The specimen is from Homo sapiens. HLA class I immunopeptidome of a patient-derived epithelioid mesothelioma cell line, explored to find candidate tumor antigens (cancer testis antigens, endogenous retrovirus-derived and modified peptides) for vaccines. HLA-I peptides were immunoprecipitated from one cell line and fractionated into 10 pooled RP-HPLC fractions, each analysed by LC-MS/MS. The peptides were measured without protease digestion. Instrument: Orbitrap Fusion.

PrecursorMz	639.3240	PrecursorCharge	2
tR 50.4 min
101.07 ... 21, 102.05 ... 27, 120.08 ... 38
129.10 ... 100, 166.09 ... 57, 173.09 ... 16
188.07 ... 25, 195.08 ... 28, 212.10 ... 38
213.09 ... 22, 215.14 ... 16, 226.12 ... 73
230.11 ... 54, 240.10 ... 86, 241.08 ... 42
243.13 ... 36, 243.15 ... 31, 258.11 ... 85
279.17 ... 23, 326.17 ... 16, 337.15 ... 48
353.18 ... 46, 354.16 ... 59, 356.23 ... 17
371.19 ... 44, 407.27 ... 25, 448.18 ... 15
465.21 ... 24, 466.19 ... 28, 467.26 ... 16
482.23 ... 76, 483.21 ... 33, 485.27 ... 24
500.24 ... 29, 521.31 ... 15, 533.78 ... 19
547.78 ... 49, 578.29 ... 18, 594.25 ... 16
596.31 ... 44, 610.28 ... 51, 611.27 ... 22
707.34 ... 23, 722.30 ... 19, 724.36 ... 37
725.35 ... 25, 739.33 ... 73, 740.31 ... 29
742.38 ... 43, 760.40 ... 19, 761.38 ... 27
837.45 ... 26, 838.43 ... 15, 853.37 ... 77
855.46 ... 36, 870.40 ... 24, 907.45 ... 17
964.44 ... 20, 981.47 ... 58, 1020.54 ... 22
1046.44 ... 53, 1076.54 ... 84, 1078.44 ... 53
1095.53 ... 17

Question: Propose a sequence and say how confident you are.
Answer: QELEQENKLF (confident, 99%)

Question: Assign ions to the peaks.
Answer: 166.09 y1, 279.17 y2, 407.27 y3, 521.31 y4, 907.45 y7, 1020.54 y8, 258.11 b2, 371.19 b3, 500.24 b4, 760.40 y6-H2O, 761.38 y6-NH3, 240.10 b2-H2O, 241.08 b2-NH3, 353.18 b3-H2O, 354.16 b3-NH3, 482.23 b4-H2O, 483.21 b4-NH3, 610.28 b5-H2O, 611.27 b5-NH3, 739.33 b6-H2O, 740.31 b6-NH3, 853.37 b7-H2O, 981.47 b8-H2O, 1095.53 b9-NH3, 547.78 b9-H2O++, 101.07 a1, 230.11 a2, 215.14 int(EL-CO), 243.13 int(EL), 243.15 int(NK), 356.23 int(NKL), 485.27 int(ENKL), 102.05 immonium E, 120.08 immonium F

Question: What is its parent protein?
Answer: A-kinase anchor protein 9 (AKAP9, Q99996), residues 2245 to 2254.

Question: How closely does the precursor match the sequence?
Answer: The calculated value is m/z 639.3222, and the resulting error is +2.7 ppm.